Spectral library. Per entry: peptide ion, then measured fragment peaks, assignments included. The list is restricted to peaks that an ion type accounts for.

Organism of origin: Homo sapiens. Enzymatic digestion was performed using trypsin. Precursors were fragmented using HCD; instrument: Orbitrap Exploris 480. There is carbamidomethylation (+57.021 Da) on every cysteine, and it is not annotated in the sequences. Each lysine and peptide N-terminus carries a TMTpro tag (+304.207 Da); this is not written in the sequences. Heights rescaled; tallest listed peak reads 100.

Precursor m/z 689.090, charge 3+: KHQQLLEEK
110.071 19% <imm. H>,
305.214 40% <cleaved tag>,
437.791 44% <b2 2+>,
451.319 61% <y1>,
501.820 63% <b3 2+>,
565.849 100% <b4 2+>,
580.361 43% <y2>,
622.391 56% <b5 2+>,
678.933 37% <b6 2+>,
709.403 76% <y3>,
737.518 30% <b1>,
743.454 30% <b7 2+>,
807.976 17% <b8 2+>,
822.488 70% <y4>,
874.575 18% <b2>,
918.549 24% <y5-NH3>,
935.572 37% <y5>,
1063.628 31% <y6>,
1191.687 22% <y7>,
1328.749 36% <y8>
Chance of being right: 99%

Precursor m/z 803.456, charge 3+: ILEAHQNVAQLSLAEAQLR
110.071 100% <imm. H>,
175.119 29% <y1>,
243.108 9% <int. QN>,
305.214 14% <cleaved tag>,
418.298 23% <b1>,
434.763 30% <b5 2+>,
487.298 23% <y4>,
498.792 65% <b6 2+>,
531.382 15% <b2>,
547.301 10% <b7-NH3 2+>,
555.814 100% <b7 2+>,
605.348 40% <b8 2+>,
616.340 9% <y5>,
640.867 27% <b9 2+>,
660.424 52% <b3>,
687.377 22% <y6>,
704.895 17% <b10 2+>,
731.461 94% <b4>,
800.460 19% <y7>,
840.525 8% <a5>,
868.519 26% <b5>,
887.492 71% <y8>,
1000.577 47% <y9>,
1111.612 12% <y10-NH3>,
1128.635 42% <y10>,
1199.672 86% <y11>,
1298.742 23% <y12>,
1412.784 34% <y13>,
1540.844 13% <y14>
Chance of being right: 99%